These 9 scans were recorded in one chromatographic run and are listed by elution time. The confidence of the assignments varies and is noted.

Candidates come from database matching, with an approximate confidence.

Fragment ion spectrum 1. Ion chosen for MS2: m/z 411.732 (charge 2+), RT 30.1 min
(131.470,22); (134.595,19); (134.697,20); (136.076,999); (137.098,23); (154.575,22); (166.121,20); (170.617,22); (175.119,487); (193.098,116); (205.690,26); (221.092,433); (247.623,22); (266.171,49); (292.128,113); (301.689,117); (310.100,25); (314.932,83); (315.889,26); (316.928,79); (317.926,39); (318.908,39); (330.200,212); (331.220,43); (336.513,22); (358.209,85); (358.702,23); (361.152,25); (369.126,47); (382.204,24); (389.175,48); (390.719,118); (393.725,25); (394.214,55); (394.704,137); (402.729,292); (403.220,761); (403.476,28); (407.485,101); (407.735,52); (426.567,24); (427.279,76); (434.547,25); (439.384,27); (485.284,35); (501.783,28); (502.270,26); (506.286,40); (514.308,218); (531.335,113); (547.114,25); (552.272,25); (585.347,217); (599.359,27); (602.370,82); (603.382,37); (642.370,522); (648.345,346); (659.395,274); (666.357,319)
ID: YGASLRR - 95%
Theoretical neutral mass: 821.4508 Da
Matched intensity: 74%
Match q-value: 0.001
Peak annotations: {"136.076": "immonium Y", "175.119": "y1", "193.098": "a2", "221.092": "b2", "266.171": "y4^2", "292.128": "b3", "301.689": "y5^2", "330.200": "y6^2", "331.220": "y2", "361.152": "b4-H2O", "402.729": "precursor-H2O^2", "403.220": "precursor-NH3^2", "427.279": "y3-NH3", "514.308": "y4-NH3", "531.335": "y4", "585.347": "y5-NH3", "602.370": "y5", "642.370": "y6-NH3", "648.345": "b6", "659.395": "y6"}

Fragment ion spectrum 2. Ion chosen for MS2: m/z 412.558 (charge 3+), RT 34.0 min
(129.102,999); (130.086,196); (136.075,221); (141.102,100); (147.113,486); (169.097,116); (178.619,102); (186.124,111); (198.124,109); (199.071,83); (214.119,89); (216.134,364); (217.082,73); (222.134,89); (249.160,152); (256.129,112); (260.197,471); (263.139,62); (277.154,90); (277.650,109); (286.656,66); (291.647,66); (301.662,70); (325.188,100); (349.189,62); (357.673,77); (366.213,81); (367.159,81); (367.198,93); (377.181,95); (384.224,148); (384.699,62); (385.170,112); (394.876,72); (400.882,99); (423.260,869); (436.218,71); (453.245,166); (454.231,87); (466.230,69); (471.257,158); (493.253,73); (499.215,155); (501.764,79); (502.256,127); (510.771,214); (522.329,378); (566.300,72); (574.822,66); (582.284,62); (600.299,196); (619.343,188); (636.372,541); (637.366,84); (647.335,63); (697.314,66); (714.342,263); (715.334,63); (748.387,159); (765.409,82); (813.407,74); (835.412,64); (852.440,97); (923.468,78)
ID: SKPASENVYLK - 99%
Theoretical neutral mass: 1234.6558 Da
Matched intensity: 86%
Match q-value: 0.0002
Peak annotations: {"129.102": "y1-H2O", "130.086": "y1-NH3", "136.075": "immonium Y", "141.102": "int. PA-CO", "147.113": "y1", "169.097": "int. PA", "186.124": "int. NV-CO", "198.124": "b2-H2O", "199.071": "int. SE-H2O", "214.119": "int. NV", "216.134": "b2", "217.082": "int. SE", "249.160": "int. YL-CO", "256.129": "int. PAS", "260.197": "y2", "263.139": "int. VY", "277.154": "int. YL", "291.647": "b6-H2O^2", "357.673": "b7^2", "366.213": "b4-H2O", "367.198": "b4-NH3", "377.181": "int. NVY", "384.224": "b4", "385.170": "int. PASE", "423.260": "y3", "453.245": "b5-H2O", "454.231": "b5-NH3", "471.257": "b5", "499.215": "int. PASEN", "501.764": "y9-H2O^2", "502.256": "y9-NH3^2", "510.771": "y9^2", "522.329": "y4", "566.300": "y10-NH3^2", "574.822": "y10^2", "582.284": "b6-H2O", "600.299": "b6", "619.343": "y5-NH3", "636.372": "y5", "697.314": "b7-NH3", "714.342": "b7", "748.387": "y6-NH3", "765.409": "y6", "813.407": "b8", "835.412": "y7-NH3", "852.440": "y7"}

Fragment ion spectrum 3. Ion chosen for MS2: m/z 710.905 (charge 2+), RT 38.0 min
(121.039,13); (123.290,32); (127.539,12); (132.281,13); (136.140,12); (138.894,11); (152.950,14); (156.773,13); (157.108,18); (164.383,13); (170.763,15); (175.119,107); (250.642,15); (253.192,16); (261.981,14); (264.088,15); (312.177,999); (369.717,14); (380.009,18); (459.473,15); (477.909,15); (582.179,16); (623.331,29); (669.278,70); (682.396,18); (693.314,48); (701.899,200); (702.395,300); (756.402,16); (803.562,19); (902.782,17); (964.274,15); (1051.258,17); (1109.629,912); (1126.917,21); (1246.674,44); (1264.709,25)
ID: RVASTIGIPVDHR - 90%
Theoretical neutral mass: 1419.7946 Da
Matched intensity: 83%
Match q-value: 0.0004
Peak annotations: {"157.108": "y1-H2O", "175.119": "y1", "312.177": "y2", "623.331": "y5", "701.899": "precursor-H2O^2", "702.395": "precursor-NH3^2", "1109.629": "b11", "1246.674": "b12", "1264.709": "y12"}

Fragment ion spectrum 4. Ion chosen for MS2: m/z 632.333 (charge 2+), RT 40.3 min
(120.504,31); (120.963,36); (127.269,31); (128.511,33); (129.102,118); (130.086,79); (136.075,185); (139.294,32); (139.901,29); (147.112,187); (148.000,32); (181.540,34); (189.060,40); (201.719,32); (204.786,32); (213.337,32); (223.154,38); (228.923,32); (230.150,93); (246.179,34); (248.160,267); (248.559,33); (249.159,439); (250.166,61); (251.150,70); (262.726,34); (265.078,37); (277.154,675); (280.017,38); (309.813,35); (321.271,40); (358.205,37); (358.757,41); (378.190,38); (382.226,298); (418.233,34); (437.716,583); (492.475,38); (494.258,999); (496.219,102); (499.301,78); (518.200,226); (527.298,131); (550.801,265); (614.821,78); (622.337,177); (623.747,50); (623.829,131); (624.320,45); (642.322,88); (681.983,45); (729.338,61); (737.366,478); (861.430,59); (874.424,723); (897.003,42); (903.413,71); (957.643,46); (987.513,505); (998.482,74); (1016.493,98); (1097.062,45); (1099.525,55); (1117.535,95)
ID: YLLHDSSSLTK - 99%
Theoretical neutral mass: 1262.6507 Da
Matched intensity: 73%
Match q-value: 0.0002
Peak annotations: {"129.102": "y1-H2O", "130.086": "y1-NH3", "136.075": "immonium Y", "147.112": "y1", "223.154": "int. LH-CO", "230.150": "y2-H2O", "248.160": "y2", "249.159": "a2", "251.150": "int. LH", "277.154": "b2", "437.716": "y8^2", "494.258": "y9^2", "499.301": "a4", "527.298": "b4", "550.801": "y10^2", "622.337": "y6", "642.322": "b5", "737.366": "y7", "874.424": "y8", "903.413": "b8", "987.513": "y9", "1016.493": "b9"}

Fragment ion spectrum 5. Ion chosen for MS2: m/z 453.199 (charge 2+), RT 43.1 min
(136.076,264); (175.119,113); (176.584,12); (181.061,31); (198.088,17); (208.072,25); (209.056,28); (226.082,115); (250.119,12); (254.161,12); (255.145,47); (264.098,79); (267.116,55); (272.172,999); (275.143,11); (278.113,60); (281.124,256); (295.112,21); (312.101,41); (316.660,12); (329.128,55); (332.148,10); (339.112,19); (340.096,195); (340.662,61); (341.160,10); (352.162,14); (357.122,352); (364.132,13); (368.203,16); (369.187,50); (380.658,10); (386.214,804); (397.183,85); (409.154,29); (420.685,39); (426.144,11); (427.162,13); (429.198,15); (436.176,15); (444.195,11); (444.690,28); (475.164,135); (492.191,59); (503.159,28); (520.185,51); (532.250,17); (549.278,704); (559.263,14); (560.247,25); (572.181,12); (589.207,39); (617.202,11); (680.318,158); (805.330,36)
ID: [Gln->pyro-Glu]-QNMYNPR - 99%
Theoretical neutral mass: 904.3861 Da
Matched intensity: 83%
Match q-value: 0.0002
Peak annotations: {"136.076": "immonium Y", "175.119": "y1", "198.088": "a2", "208.072": "b2-H2O", "209.056": "b2-NH3", "226.082": "b2", "250.119": "int. YN-CO", "254.161": "y2-H2O", "255.145": "y2-NH3", "267.116": "int. MY-CO", "272.172": "y2", "275.143": "y4^2", "278.113": "int. YN", "295.112": "int. MY", "329.128": "a3", "332.148": "y5-NH3^2", "339.112": "b3-H2O", "340.096": "b3-NH3", "340.662": "y5^2", "357.122": "b3", "368.203": "y3-H2O", "369.187": "y3-NH3", "386.214": "y3", "409.154": "int. NMY", "444.195": "precursor-H2O^2", "444.690": "precursor-NH3^2", "492.191": "a4", "503.159": "b4-NH3", "520.185": "b4", "532.250": "y4-NH3", "549.278": "y4", "617.202": "b5-NH3", "680.318": "y5"}

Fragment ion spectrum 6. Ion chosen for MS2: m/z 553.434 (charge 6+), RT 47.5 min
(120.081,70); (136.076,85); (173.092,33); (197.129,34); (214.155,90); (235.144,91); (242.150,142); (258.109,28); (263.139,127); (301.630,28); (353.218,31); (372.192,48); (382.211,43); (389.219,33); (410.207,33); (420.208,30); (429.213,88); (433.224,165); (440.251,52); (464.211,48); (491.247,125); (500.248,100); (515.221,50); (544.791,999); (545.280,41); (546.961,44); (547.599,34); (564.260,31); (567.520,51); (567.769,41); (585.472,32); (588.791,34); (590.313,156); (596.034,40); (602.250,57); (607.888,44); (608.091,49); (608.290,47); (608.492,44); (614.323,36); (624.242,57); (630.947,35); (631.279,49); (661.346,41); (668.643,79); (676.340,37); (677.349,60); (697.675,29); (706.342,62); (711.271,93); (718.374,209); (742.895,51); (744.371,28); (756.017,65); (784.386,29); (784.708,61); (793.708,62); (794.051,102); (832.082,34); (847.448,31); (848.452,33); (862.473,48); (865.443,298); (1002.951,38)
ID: YVLPGHEGSVNHVDFHPHQDIILSC[Carbamidomethyl]SSDR - 60%; else none of these - 40%
Peak annotations: {"120.081": "immonium F", "136.076": "immonium Y", "235.144": "a2", "263.139": "b2", "464.211": "y4", "624.242": "y5", "711.271": "y6", "756.017": "b20^3", "793.708": "b21^3"}

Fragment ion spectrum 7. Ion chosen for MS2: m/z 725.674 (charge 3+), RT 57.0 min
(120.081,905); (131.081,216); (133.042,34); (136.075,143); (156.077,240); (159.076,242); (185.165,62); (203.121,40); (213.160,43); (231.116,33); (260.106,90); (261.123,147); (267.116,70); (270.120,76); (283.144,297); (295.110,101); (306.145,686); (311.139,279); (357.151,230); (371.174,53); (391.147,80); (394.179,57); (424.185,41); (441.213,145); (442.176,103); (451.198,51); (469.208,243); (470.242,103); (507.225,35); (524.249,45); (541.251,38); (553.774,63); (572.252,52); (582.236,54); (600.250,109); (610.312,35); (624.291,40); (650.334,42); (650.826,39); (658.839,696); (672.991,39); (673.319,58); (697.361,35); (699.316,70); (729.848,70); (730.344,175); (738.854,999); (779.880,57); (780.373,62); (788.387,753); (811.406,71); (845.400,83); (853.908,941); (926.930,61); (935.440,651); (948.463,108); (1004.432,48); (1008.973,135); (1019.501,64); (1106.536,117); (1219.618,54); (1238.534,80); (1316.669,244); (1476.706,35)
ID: SAFYMVC[Carbamidomethyl]PLSAHNNIISNH - 99%
Theoretical neutral mass: 2174.0037 Da
Matched intensity: 93%
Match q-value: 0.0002
Peak annotations: {"120.081": "immonium F", "131.081": "a2", "133.042": "immonium C(cam)", "136.075": "immonium Y", "156.077": "y1", "159.076": "b2", "203.121": "int. MV-CO", "231.116": "int. MV", "260.106": "int. VC[Carbamidomethyl]", "267.116": "int. YM-CO", "270.120": "y2", "283.144": "int. FY-CO", "295.110": "int. YM", "306.145": "b3", "311.139": "int. FY", "357.151": "y3", "371.174": "int. C[Carbamidomethyl]PL", "391.147": "int. MVC[Carbamidomethyl]", "394.179": "int. YMV", "441.213": "a4", "442.176": "int. FYM", "451.198": "b4-H2O", "469.208": "b4", "470.242": "int. VC[Carbamidomethyl]PL", "541.251": "int. FYMV", "553.774": "y10^2", "572.252": "a5", "582.236": "b5-H2O", "600.250": "b5", "610.312": "y11^2", "658.839": "y12^2", "697.361": "y6", "699.316": "b6", "729.848": "y13-H2O^2", "730.344": "y13-NH3^2", "738.854": "y13^2", "779.880": "y14-NH3^2", "788.387": "y14^2", "811.406": "y7", "845.400": "y15-NH3^2", "853.908": "y15^2", "926.930": "y16-NH3^2", "935.440": "y16^2", "948.463": "y8", "1008.973": "y17^2", "1019.501": "y9", "1106.536": "y10", "1219.618": "y11", "1316.669": "y12", "1476.706": "y13"}

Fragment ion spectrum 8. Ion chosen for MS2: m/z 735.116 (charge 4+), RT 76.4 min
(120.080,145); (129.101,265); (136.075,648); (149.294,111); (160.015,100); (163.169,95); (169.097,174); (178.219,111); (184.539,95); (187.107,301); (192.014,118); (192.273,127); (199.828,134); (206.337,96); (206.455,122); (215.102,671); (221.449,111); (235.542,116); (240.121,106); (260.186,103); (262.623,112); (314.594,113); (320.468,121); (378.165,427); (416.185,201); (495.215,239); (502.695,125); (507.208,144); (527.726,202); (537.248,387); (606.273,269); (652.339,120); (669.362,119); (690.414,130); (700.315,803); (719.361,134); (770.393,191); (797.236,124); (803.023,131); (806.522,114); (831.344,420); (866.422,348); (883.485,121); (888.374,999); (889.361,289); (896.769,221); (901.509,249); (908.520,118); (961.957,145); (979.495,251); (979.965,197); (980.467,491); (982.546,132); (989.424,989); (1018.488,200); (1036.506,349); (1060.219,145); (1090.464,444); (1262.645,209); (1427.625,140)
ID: VDYLDLFLTSLKPENVTTGMYSDTSK - 90%
Theoretical neutral mass: 2936.4365 Da
Matched intensity: 61%
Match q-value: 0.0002
Peak annotations: {"120.080": "immonium F", "129.101": "y1-H2O", "136.075": "immonium Y", "187.107": "a2", "215.102": "b2", "378.165": "b3", "416.185": "y7^2", "495.215": "y9^2", "507.208": "int. DYLD", "537.248": "y5", "606.273": "b5", "700.315": "y6", "719.361": "b6", "831.344": "y7", "866.422": "b7", "888.374": "y8", "979.495": "b8", "979.965": "y18^2", "989.424": "y9", "1036.506": "y19^2", "1090.464": "y10", "1262.645": "b11-H2O"}

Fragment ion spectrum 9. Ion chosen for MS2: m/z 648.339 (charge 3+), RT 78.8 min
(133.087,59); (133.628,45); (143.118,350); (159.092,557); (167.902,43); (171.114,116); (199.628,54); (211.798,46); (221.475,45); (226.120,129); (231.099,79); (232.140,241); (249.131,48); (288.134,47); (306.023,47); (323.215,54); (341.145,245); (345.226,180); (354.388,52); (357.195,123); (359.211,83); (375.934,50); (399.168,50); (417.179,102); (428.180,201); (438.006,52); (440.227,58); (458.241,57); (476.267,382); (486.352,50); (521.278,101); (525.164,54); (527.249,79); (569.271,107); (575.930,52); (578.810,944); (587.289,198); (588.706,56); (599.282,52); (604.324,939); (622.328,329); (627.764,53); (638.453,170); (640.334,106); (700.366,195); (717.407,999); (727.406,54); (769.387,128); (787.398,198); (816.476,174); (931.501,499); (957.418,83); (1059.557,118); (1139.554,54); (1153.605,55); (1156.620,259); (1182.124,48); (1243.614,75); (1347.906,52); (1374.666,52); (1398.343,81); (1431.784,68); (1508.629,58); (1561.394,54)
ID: GIWTELSPQDVLQMLGR - 99%
Theoretical neutral mass: 1941.9982 Da
Matched intensity: 80%
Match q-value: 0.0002
Peak annotations: {"143.118": "a2", "159.092": "immonium W", "171.114": "b2", "226.120": "int. PQ", "231.099": "int. TE", "232.140": "y2", "288.134": "int. WT", "341.145": "int. PQD", "345.226": "y3", "357.195": "b3", "359.211": "y6^2", "399.168": "int. WTE-H2O", "417.179": "int. WTE", "428.180": "int. SPQD", "440.227": "b4-H2O", "458.241": "b4", "476.267": "y4", "521.278": "y9-H2O^2", "569.271": "b5-H2O", "578.810": "y10^2", "587.289": "b5", "604.324": "y5", "622.328": "y11^2", "700.366": "b6", "717.407": "y6", "769.387": "b7-H2O", "787.398": "b7", "816.476": "y7", "931.501": "y8", "1059.557": "y9", "1156.620": "y10"}

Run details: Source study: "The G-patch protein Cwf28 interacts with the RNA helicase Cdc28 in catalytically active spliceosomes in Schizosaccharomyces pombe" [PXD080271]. Sample species: Schizosaccharomyces pombe. The study asks which proteins associate with the essential fission yeast G-patch protein Cwf28, to place it within the spliceosome. Native Cwf28-containing complexes were isolated by tandem affinity purification from a TAP-tagged strain and identified by LC-MS/MS. Two biological replicates were each measured in technical duplicate, with no control pulldown. Experimental condition: strain: h- cwf28-TAP::KanMX4; genotype: Cwf28 C-terminally TAP-tagged; material: tandem affinity purification eluate from cells; treatment: bait: Cwf28-TAP; medium: YE + 5S, 32 °C; extract: tandem affinity purification, tryptic digest. enzyme=trypsin. Mass spectrometer LTQ Orbitrap Elite, fragmentation HCD.